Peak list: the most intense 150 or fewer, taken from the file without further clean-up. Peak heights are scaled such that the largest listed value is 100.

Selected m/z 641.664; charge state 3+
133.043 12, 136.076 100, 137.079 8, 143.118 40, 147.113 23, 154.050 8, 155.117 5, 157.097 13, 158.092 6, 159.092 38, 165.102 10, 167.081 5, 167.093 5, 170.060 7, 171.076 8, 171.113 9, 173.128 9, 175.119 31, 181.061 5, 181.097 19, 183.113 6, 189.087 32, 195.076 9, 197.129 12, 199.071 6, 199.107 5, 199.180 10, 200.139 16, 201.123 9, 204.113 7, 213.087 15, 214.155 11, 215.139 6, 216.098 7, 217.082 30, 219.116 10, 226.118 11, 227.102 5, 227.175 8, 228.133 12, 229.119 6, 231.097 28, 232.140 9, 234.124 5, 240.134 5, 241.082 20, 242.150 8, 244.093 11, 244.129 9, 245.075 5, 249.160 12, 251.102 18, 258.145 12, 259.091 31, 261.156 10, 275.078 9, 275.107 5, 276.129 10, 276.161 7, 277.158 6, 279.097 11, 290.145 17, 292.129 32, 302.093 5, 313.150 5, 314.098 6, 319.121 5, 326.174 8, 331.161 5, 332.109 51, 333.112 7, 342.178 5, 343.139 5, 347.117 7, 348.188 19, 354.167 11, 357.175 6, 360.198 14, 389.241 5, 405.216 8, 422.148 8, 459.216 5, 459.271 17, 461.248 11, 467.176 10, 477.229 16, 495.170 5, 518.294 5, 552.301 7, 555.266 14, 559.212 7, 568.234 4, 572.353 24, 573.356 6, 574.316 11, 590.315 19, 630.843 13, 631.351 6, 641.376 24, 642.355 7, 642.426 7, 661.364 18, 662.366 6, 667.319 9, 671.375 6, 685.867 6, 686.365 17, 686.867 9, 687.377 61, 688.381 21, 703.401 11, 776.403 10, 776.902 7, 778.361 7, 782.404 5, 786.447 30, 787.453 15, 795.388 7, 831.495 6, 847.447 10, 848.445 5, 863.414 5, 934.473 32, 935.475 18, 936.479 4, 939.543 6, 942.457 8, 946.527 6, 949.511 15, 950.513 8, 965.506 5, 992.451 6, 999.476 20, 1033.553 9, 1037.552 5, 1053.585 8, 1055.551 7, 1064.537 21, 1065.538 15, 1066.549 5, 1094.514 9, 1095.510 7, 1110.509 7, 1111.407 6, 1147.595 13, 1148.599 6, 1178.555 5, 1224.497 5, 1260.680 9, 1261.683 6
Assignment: EEIYQLNSDKIIESNK (prob. 99%)
Elemental formula: C83H135N21O31; Calculated monoisotopic mass: 1921.9633 Da; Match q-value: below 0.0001; Protein: Alpha-methylacyl-CoA racemase (AMACR, Q9UHK6); Position in protein: 362-377; Species: Homo sapiens; Precursor neutral mass: 1921.970 Da; Residues the ladder does not order: Y4-Q5
Fragment annotation:
  136.076 imm(Y)
  137.079 imm(Y) isotope
  147.113 y1
  231.097 a2
  241.082 b2-H2O
  244.129 y2-NH3
  259.091 b2
  261.156 y2
  331.161 y3-NH3
  348.188 y3
  354.167 b3-H2O
  405.216 internal IYQ
  459.216 y4-H2O
  477.229 y4
  518.294 internal IYQL
  590.315 y5
  630.843 y11++
  631.351 y11++ isotope
  685.867 y12-H2O++
  686.365 y6-NH3
  703.401 y6
  776.403 y13++
  776.902 y13++ isotope
  831.495 y7
  946.527 y8
  1033.553 y9
  1147.595 y10
  1148.599 y10 isotope
  1260.680 y11
  1261.683 y11 isotope
Likely interfering peptide: SEDYVDIVQGR (2+, m/z 640.81): y1 175.119, b2 217.082, y2 232.140, b3 332.109, y3 360.198, y4 459.271, b4 495.170, y5 572.353, y6 687.377, y7 786.447, y8 949.511, y9 1064.537

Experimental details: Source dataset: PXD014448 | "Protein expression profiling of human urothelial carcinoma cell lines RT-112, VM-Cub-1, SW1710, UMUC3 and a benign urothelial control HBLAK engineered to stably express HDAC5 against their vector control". In terms of species, the sample is from Homo sapiens. Experimental condition: strain: SW1710; material: cultured cells; genotype: empty vector control; health: urothelial carcinoma; medium: DMEM GlutaMAX with 10% fetal calf serum. The protease used was trypsin. The mass spectrometer used was Q Exactive, with HCD as the fragmentation method.